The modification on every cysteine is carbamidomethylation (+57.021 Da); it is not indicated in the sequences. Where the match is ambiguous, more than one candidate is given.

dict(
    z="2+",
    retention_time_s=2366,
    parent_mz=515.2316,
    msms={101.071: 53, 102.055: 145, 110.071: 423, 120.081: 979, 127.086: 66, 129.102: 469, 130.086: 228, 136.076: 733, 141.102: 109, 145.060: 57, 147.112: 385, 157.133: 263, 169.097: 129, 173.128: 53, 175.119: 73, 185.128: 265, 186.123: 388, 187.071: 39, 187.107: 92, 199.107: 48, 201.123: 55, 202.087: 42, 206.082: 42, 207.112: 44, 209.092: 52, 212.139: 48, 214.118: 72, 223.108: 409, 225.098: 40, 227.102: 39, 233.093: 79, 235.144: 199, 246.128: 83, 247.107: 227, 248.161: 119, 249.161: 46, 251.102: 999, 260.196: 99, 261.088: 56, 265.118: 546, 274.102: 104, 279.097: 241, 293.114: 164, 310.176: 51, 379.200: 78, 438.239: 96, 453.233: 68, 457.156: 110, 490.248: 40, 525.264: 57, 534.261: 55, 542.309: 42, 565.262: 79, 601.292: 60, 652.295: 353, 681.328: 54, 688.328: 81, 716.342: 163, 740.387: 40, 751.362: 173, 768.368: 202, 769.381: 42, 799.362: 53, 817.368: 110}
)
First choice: DYVSGEMTK
Estimated probability: 0.99
Molecular formula: C43H68N10O17S
Theoretical neutral mass: 1028.4485 Da
Error: +0.2 ppm
Share of listed intensity explained: 38%
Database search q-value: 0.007
Protein: Cytochrome b5 heme-binding domain-containing protein (DASC09_027020, A0AAV5QLF2)
Position in protein: 305-313
Neutral mass: 1028.449 Da
Stretches of unproven order: D1-Y2, G5-E6
Labelled peaks: 102.055 imm(E); 129.102 y1-18; 130.086 y1-17; 136.076 imm(Y); 147.112 y1; 248.161 y2; 251.102 a2; 261.088 b2-18; 274.102 internal SGE; 279.097 b2; 379.200 y3; 565.262 y5; 652.295 y6; 751.362 y7

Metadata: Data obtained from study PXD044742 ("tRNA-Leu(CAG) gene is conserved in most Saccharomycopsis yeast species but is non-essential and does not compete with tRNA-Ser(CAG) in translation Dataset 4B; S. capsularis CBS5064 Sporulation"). In terms of species, the sample is from Saccharomycopsis capsularis. Cells scraped from sporulation plates; PreOmics iST lysis, reduction, alkylation, LysC/trypsin digestion, with or without iST fractionation; C18 nanoLC (60 or 180 min) on Q Exactive, data-dependent top-12 HCD. Sample conditions: strain: CBS 5064; material: cells; treatment: sporulation conditions; medium: YM agar; time: 24 days at 25 °C. The digestion used trypsin. The instrument was Q Exactive, and the fragmentation method was HCD.